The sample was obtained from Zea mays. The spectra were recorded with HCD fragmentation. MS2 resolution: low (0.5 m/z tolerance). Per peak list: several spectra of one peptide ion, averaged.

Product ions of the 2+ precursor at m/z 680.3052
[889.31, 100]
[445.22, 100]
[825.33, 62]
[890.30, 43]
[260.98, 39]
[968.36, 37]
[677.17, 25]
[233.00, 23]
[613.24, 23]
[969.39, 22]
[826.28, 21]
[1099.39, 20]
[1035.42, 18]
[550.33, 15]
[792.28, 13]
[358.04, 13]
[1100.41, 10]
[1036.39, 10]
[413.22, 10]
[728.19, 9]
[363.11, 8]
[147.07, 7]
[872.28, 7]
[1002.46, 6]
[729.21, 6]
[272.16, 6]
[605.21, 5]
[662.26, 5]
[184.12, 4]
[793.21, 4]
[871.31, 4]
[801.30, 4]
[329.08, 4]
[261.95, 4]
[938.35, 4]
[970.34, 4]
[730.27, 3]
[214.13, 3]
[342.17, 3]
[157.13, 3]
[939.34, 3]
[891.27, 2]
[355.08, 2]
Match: MEPLPDGSM[Oxidation]NPR, 99%
Formula: C55H90N16O20S2
Theoretical neutral mass: 1358.5959 Da
Backbone bonds with an ion: 6 of 11
Residues the ladder does not order: M1-E2, G7-N10, P11-R12
Fragment annotation: {"y1-H2O": 157.13, "a2": 233.00, "b2": 260.98, "y2": 272.16, "b3": 358.04, "y8^2+": 445.22, "y10^2+ or b5-H2O": 550.33, "y6": 677.17, "y7": 792.28, "y7 iso1": 793.21, "y8-H2O": 871.31, "y8-NH3": 872.28, "y8": 889.31, "y8 iso1": 890.30, "y9": 1002.46, "y10": 1099.39, "y10 iso1": 1100.41}